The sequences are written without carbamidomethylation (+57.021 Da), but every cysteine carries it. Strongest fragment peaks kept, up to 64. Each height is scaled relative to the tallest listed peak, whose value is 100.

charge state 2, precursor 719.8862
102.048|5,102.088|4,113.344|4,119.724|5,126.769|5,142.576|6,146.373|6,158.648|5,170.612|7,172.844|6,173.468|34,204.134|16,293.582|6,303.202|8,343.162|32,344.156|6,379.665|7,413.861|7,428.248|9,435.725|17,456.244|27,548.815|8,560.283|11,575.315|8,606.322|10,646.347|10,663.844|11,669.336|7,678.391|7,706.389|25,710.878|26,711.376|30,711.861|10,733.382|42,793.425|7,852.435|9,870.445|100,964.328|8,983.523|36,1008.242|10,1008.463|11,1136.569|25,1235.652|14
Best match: LNDLLHSASANVGK (prob. 0.99)
Mods: none
Elemental formula: C61H103N19O21
Theoretical neutral mass: 1437.7576 Da
Matched intensity: 75%
Backbone bonds with an ion: 9 of 13
Measured neutral mass: 1437.758 Da
Stretches of unproven order: L1-N2, S9-N11, G13-K14
Marked peaks: {"870.445": "y9", "733.382": "y8", "983.523": "y10", "343.162": "b3", "711.376": "precursor-NH3^2+", "456.244": "b4", "710.878": "precursor-H2O^2+", "706.389": "b6", "1136.569": "b11", "435.725": "y9^2+", "204.134": "y2", "1235.652": "b12", "560.283": "b11-NH3^2+", "606.322": "y12^2+", "646.347": "y7", "852.435": "y9-H2O", "428.248": "a4", "303.202": "y3", "575.315": "y6", "548.815": "y11^2+", "678.391": "a6", "793.425": "b7", "344.156": "int. ASAN"}

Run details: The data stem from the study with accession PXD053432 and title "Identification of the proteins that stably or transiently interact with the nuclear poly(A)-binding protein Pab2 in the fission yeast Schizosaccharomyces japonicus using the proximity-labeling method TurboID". Sample: Schizosaccharomyces japonicus. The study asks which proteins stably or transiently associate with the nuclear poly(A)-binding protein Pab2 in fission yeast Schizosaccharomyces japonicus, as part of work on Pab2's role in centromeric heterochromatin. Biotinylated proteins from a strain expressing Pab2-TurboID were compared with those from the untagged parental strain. Conditions of this sample: material: vegetative cells; genotype: parental strain (untagged); treatment: no bait (parental control); extract: streptavidin enrichment of biotinylated proteins. The peptides result from digestion with trypsin. MS/MS on Orbitrap Fusion, fragmentation by HCD.